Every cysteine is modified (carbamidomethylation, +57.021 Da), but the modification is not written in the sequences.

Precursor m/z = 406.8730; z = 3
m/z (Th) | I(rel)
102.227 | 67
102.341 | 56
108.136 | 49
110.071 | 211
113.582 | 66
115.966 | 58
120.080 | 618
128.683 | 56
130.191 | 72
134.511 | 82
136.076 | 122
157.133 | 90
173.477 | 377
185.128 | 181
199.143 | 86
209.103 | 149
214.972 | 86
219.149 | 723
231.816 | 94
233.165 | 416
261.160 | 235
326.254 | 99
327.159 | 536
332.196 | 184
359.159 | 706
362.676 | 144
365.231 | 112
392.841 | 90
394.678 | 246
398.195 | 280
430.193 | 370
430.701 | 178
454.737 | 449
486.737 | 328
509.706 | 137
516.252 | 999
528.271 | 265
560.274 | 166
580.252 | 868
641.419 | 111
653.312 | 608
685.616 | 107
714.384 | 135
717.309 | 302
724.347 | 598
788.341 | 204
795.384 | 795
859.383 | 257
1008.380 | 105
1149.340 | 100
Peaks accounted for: 580.25 -> y5, 717.31 -> y6, 359.16 -> y6++, 788.34 -> y7, 394.68 -> y7++, 859.38 -> y8, 430.19 -> y8++, 486.74 -> y9++, 560.27 -> y10++, 516.25 -> y5-CH4SO, 653.31 -> y6-CH4SO, 327.16 -> y6-CH4SO++, 724.35 -> y7-CH4SO, 362.68 -> y7-CH4SO++, 795.38 -> y8-CH4SO, 398.20 -> y8-CH4SO++, 454.74 -> y9-CH4SO++, 528.27 -> y10-CH4SO++, 219.15 -> a2, 332.20 -> internal-FIA, 110.07 -> immonium H, 120.08 -> immonium F
Peptide candidates:
1. VFIAAHGNSM(ox)R, probability 0.99
Molecular formula: C52H83N17O15S
Theoretical neutral mass: 1217.5975 Da
Mass error: -0.3 ppm
Explained intensity: 74%
Protein match: Phosphoglycerate mutase (gpm1, B6JZG9)
Position in protein: 161-171
Measured neutral mass: 1217.597 Da

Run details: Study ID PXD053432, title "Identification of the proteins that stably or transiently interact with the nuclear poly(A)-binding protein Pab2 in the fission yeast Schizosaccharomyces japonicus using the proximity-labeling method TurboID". This one is from Schizosaccharomyces japonicus. Recorded for this sample: material: vegetative cells; genotype: parental strain (untagged); treatment: no bait (parental control); extract: streptavidin enrichment of biotinylated proteins. The proteins underwent trypsin digestion. Instrument and fragmentation method: Orbitrap Fusion, HCD.